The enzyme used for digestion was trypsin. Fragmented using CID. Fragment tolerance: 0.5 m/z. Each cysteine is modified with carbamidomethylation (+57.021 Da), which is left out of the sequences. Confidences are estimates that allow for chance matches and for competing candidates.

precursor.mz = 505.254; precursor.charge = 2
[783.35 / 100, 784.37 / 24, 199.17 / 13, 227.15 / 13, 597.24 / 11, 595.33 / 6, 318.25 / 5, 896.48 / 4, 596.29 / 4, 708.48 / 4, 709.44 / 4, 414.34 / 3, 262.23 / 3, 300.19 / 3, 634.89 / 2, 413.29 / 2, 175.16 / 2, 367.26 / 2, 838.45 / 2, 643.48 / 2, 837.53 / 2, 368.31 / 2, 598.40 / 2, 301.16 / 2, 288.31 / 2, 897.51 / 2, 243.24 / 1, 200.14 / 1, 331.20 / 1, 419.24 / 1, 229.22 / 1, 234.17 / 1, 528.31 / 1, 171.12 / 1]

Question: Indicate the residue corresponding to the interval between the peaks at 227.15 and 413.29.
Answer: The gap amounts to 186.14; the matching residue is tryptophan (W) at residue mass 186.08.

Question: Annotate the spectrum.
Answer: a2 at 199.17, b2 at 227.15, y3 at 367.26, b3 at 413.29, b4 at 528.31, y5 at 597.24, y5 isotope at 598.40, y6 at 783.35, y6 isotope at 784.37, y7 at 896.48, y7 isotope at 897.51

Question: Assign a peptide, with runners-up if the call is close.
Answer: {"LLWDDGYK": "99%"}

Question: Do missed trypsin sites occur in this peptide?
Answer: The peptide contains none.

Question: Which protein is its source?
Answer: Phytoene dehydrogenase (B9G79_10360, A0A1Z3N937, Bdellovibrio bacteriovorus), residues 92 to 99.